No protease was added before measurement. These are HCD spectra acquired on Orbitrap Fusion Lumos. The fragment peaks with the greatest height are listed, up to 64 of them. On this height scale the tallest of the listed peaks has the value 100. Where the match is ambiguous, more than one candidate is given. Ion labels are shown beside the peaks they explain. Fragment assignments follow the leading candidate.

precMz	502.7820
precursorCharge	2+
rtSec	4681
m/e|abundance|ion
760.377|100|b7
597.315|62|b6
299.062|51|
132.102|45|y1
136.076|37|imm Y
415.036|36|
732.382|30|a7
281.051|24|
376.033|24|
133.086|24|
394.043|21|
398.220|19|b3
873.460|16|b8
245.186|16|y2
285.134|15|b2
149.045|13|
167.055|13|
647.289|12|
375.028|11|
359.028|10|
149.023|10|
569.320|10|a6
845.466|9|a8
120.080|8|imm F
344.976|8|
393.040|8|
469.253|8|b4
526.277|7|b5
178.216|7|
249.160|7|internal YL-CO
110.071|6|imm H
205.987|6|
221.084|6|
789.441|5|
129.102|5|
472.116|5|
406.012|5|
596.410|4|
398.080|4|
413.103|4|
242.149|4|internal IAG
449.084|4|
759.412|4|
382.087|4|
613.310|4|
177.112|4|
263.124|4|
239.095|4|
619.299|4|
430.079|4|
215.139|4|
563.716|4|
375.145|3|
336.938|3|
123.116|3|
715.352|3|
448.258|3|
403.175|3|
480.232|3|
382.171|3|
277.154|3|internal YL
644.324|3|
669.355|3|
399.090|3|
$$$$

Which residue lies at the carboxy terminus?
Leucine or isoleucine (L/I).

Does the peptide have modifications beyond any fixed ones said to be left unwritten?
Nope.

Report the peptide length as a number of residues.
The peptide is 9 residues long.

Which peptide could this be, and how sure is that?
FHIAGAYLL 99%

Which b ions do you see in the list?
b2, b3, b4, b5, b6, b7 and b8.

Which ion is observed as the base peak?
m/z 760.377 represents b7, namely the first 7 residues (FHIAGAY), charge 1+.